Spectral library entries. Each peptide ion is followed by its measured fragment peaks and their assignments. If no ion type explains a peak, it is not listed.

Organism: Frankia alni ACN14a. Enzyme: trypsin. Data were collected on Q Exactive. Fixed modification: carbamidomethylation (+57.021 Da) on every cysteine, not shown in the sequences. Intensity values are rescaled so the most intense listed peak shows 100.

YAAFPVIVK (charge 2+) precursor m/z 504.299
70.066	12 Imm-P
72.082	10 Imm-V
86.097	26 Imm-L/I
120.081	25 Imm-F
129.102	7 y1-18
136.076	100 Imm-Y
147.113	8 y1
169.134	6 int(PV-28)
197.129	12 int(PV)
207.113	60 a2
235.108	36 b2
246.181	6 y2
306.145	10 b3
310.212	16 int(PVI)
316.165	4 int(AFP)
359.266	8 y3
409.282	6 int(PVIV)
415.234	7 int(AFPV)
555.387	26 y5
702.457	7 y6
762.422	8 b7
773.491	18 y7
844.528	9 y8
Conf.: 0.99

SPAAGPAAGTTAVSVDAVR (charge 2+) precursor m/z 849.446
141.102	8 int(PA-28)
157.097	21 a2
169.097	18 int(PA)
175.119	16 y1
185.092	30 b2
226.118	14 int(AGP)
238.119	25 b3-18
240.134	17 int(PAA)
256.129	66 b3
297.155	21 int(PAAG)
299.171	14 a4
309.156	8 b4-18
327.166	30 b4
345.224	32 y3
356.193	7 a5
366.177	20 b5-18
384.188	29 b5
460.252	8 y4
534.268	7 b7-18
552.277	12 b7
605.305	9 b8-18
623.316	13 b8
646.353	25 y6
657.854	20 y14(2+)
745.421	19 y7
805.929	8 y18(2+)
816.458	20 y8
917.506	29 y9
1018.553	20 y10
1057.561	7 y11-18
1075.575	100 y11
1146.613	47 y12
1217.645	16 y13
1314.703	72 y14
1371.724	71 y15
1442.760	18 y16
1513.800	14 y17
Conf.: 0.99